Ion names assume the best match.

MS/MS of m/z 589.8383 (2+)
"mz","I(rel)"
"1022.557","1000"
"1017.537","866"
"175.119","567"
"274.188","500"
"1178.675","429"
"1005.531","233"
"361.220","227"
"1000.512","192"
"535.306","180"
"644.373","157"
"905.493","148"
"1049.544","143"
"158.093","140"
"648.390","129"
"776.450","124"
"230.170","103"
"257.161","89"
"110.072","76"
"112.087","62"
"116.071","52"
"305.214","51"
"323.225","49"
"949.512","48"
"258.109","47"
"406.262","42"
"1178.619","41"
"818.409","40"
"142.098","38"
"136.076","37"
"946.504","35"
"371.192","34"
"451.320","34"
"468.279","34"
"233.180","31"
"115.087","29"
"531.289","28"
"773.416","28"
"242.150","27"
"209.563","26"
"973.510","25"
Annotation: R-NH3 immonium at 112.087; y1-NH3 at 158.093; y1 at 175.119; y2-NH3 at 257.161; y2 at 274.188; intact tag at 305.214; int(ELQ) at 371.192; b1 at 406.262; y4 at 531.289; b2 at 535.306; y5 at 644.373; b3 at 648.390; y6 at 773.416; b4 at 776.450; b5 at 905.493; precursor at 1178.675
ID: (+304.21)-TELQEVR
Probability correct: 0.99
Chemical formula: C44[13C]7H88N12[15N]2O17; Monoisotopic mass: 1177.6627 Da; Explained intensity: 44%; Protein: Optic atrophy 3 protein (OPA3, Q9H6K4); Location: 154-160; Order not fixed by the main ion series: none

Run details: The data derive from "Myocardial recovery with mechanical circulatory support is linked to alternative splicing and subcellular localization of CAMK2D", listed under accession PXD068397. Source species: Homo sapiens. Digestion protease: trypsin. The instrument was Q Exactive HF-X. Where isotope peaks gave a fragment's charge, it was converted to its singly charged m/z.